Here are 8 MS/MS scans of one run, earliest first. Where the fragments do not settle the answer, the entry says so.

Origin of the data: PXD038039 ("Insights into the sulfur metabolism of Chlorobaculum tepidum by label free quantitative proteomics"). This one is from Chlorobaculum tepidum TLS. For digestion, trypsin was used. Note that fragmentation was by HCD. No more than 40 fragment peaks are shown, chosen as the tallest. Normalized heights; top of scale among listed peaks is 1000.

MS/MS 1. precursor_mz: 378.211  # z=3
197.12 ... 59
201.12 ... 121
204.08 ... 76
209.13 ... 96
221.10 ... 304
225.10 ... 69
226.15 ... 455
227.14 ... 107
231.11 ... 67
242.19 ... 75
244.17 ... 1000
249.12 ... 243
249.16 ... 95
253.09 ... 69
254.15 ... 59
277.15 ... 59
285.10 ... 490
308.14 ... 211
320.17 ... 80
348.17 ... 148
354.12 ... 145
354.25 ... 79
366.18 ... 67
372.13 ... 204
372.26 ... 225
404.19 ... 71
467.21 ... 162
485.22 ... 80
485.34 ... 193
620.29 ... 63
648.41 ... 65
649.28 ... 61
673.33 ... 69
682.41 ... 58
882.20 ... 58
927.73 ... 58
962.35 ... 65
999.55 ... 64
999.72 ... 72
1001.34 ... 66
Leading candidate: M(ox)HSLYLKPK, probability 99%
Calculated mass: 1131.6111 Da; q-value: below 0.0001; Source protein: Uncharacterized protein (CT1213, Q8KD42); Neutral mass: 1131.611 Da
Peak assignments: internal SL = 201.12, b2-CH4SO = 221.10, internal HS = 225.10, y2-H2O = 226.15, y2-NH3 = 227.14, internal LK = 242.19, y2 = 244.17, internal LY-CO = 249.16, internal LY = 277.15, b2 = 285.10, b3-CH4SO = 308.14, b3-H2O = 354.12, y3-H2O = 354.25, b3 = 372.13, y3 = 372.26, b4-H2O = 467.21, b4 = 485.22, y4 = 485.34, y5 = 648.41

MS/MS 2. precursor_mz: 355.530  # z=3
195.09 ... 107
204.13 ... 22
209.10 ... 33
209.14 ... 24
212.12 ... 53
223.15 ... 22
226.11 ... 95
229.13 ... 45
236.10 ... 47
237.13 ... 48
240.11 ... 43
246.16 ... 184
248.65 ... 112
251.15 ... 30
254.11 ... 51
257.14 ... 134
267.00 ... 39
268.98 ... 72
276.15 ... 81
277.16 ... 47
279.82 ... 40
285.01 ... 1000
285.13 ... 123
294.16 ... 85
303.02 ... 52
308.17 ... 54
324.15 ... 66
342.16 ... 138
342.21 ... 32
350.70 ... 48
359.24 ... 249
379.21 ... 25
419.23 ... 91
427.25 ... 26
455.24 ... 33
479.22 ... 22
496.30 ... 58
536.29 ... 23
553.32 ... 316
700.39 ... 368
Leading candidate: AGVHFGHLAR, probability 99%
Calculated mass: 1063.5675 Da; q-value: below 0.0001; Source protein: Small ribosomal subunit protein uS2 (rpsB, Q8KBK6); Neutral mass: 1063.568 Da
Peak assignments: y2-NH3 = 229.13, y2 = 246.16, y4^2+ = 248.65, y5^2+ = 277.16, y7^3+ = 279.82, internal GVH = 294.16, internal GHL = 308.17, internal HFG = 342.16, y3-NH3 = 342.21, y6^2+ = 350.70, y3 = 359.24, internal GHLA = 379.21, y7^2+ = 419.23, internal FGHL = 455.24, internal HFGH = 479.22, y4 = 496.30, y5-NH3 = 536.29, y5 = 553.32, y6 = 700.39

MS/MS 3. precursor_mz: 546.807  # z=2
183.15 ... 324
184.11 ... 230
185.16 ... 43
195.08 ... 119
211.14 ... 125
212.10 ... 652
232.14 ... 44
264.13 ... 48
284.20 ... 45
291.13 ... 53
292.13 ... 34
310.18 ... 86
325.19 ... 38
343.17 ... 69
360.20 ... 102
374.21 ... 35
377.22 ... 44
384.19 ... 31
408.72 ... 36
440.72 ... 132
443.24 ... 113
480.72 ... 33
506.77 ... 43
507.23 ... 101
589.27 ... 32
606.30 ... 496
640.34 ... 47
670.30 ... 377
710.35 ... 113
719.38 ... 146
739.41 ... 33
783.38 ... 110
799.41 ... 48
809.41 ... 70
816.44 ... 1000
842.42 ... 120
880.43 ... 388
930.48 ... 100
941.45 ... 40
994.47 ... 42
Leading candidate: VALVGYTNAGK, probability 60%
Neutral mass: 1091.599 Da
Peak assignments: b3 = 284.20, y7 = 710.35, y8 = 809.41

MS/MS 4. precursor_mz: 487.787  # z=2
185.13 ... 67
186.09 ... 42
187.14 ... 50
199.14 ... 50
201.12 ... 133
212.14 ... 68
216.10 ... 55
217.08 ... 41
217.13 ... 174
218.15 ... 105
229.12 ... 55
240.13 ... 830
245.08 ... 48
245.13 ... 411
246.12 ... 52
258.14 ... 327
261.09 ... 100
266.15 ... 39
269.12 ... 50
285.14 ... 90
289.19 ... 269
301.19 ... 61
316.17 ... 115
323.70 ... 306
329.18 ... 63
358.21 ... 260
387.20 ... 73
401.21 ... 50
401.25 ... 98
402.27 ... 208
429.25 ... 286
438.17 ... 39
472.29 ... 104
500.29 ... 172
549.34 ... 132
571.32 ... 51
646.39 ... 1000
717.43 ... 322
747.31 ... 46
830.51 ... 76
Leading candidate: GSLAPFIAAK, probability 99%
Calculated mass: 973.5597 Da; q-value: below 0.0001; Source protein: Transcription-repair-coupling factor (mfd, Q8KEN4); Neutral mass: 973.559 Da
Peak assignments: internal LA = 185.13, y2-NH3 = 201.12, internal PF-CO = 217.13, y2 = 218.15, b3-H2O = 240.13, internal PF = 245.13, b3 = 258.14, y3 = 289.19, a4 = 301.19, internal APF = 316.17, y6^2+ = 323.70, b4 = 329.18, internal PFI = 358.21, y4 = 402.27, internal LAPF = 429.25, internal PFIAA = 500.29, y5 = 549.34, y6 = 646.39, y7 = 717.43, y8 = 830.51

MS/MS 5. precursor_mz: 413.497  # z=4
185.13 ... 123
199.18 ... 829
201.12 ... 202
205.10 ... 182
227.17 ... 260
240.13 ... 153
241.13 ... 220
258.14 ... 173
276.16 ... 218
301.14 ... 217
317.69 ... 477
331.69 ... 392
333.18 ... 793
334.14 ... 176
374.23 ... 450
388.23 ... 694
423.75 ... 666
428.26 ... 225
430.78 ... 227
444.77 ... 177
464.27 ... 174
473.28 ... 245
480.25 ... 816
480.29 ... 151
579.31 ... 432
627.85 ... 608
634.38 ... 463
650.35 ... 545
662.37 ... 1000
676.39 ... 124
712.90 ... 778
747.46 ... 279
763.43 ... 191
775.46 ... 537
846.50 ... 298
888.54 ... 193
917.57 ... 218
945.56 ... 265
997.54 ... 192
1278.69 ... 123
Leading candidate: LLGITRPHLAVFGEK, probability 99%
Calculated mass: 1649.9617 Da; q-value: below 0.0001; Source protein: Pantothenate synthetase (panC, Q8KBY5); Neutral mass: 1649.959 Da
Peak assignments: internal LA = 185.13, a2 = 199.18, internal FG = 205.10, b2 = 227.17, y2-H2O = 258.14, y2 = 276.16, y3 = 333.18, internal FGE = 334.14, internal GITR = 428.26, b8^2+ = 444.77, y4 = 480.25, y5 = 579.31, y11^2+ = 627.85, y6 = 650.35, y13^2+ = 712.90, y7 = 763.43, b8 = 888.54, y9 = 997.54

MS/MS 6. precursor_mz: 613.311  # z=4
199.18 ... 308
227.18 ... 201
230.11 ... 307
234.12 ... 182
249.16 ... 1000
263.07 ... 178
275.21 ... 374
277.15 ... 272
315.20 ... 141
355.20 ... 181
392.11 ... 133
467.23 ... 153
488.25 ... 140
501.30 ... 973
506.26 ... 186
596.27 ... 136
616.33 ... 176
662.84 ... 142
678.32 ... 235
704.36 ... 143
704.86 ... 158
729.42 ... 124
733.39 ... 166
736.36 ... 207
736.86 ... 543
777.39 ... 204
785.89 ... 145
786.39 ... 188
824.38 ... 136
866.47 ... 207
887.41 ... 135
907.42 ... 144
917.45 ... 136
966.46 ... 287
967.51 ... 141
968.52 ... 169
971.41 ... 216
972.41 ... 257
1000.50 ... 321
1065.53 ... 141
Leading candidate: YITAGINFVM(ox)DEITHIDPEKK, probability 99%
Calculated mass: 2449.2199 Da; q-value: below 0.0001; Source protein: Sulfide dehydrogenase, flavoprotein subunit, putative (CT1025, Q8KDM1); Neutral mass: 2449.215 Da
Peak assignments: internal TAG = 230.11, a2 = 249.16, internal M(ox)D = 263.07, y2 = 275.21, b2 = 277.15, internal PEK = 355.20, internal M(ox)DE = 392.11, internal THID = 467.23, b5-H2O = 488.25, y4 = 501.30, b5 = 506.26, y5 = 616.33, y11^2+ = 662.84, y12-CH4SO^2+ = 704.36, y12-CH4SO^2+ isotope = 704.86, y6 = 729.42, b7 = 733.39, y12^2+ = 736.36, y13^2+ = 785.89, y13^2+ isotope = 786.39, y7 = 866.47, b17-H2O^2+ = 966.46, y8 = 967.51, y8 isotope = 968.52

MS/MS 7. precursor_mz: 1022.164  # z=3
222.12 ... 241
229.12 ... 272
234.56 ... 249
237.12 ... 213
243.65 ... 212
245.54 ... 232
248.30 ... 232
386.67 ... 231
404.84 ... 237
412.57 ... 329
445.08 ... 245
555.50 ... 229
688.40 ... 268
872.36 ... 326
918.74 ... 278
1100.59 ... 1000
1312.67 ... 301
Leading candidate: EVIAFPMNQSAQDLMM(ox)AAPSEVTAQQLK, probability 20%; or EVIAFPMNQSAQDLM(ox)MAAPSEVTAQQLK, probability 20%; or EVIAFPM(ox)NQSAQDLMMAAPSEVTAQQLK, probability 15%
Neutral mass: 3063.470 Da
Peak assignments (top candidate): b2 = 229.12, y6 = 688.40, y10 = 1100.59

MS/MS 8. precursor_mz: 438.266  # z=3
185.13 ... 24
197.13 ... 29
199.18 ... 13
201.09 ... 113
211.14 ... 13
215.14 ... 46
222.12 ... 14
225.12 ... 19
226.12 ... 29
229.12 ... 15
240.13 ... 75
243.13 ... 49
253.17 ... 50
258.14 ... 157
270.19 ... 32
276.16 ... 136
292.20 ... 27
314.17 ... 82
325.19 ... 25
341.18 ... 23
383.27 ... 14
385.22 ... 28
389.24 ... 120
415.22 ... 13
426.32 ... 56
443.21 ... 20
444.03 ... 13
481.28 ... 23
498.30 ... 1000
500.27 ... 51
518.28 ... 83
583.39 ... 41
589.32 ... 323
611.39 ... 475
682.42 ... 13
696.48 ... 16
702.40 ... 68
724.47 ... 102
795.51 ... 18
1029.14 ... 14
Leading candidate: IRLDILAEIEK, probability 99%
Calculated mass: 1311.7762 Da; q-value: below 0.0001; Source protein: fructose-bisphosphate aldolase (fbaA, Q8KDJ7); Neutral mass: 1311.776 Da
Peak assignments: internal LA = 185.13, internal AE = 201.09, internal EI-CO = 215.14, internal EI-H2O = 225.12, internal LD = 229.12, internal EI = 243.13, b2-NH3 = 253.17, y2-H2O = 258.14, b2 = 270.19, y2 = 276.16, internal LAE = 314.17, b3 = 383.27, internal RLD = 385.22, y3 = 389.24, internal AEIE = 443.21, b4-NH3 = 481.28, b4 = 498.30, y4-H2O = 500.27, y4 = 518.28, a5 = 583.39, y5 = 589.32, b5 = 611.39, a6 = 696.48, y6 = 702.40, b6 = 724.47, b7 = 795.51